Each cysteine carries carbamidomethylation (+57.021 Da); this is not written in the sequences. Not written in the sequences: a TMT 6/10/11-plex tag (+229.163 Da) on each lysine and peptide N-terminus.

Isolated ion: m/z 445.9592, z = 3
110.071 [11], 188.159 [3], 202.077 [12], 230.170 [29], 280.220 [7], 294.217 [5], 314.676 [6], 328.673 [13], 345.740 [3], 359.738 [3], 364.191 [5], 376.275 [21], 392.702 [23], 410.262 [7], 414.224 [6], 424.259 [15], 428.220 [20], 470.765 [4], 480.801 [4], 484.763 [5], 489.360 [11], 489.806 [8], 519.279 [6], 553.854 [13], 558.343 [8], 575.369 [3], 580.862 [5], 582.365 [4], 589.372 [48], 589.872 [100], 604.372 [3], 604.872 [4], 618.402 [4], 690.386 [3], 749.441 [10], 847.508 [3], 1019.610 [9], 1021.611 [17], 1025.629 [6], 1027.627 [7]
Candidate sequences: unassigned
Neutral mass: 1334.856 Da

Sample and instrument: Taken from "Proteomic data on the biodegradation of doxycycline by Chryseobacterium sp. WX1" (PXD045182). Sample organism: Chryseobacterium sp. P567. Sample details: strain: WX1; material: cells; time: 24 h; medium: doxycycline degradation medium. Digested with trypsin. Fragmentation: HCD; instrument: Orbitrap Exploris 480.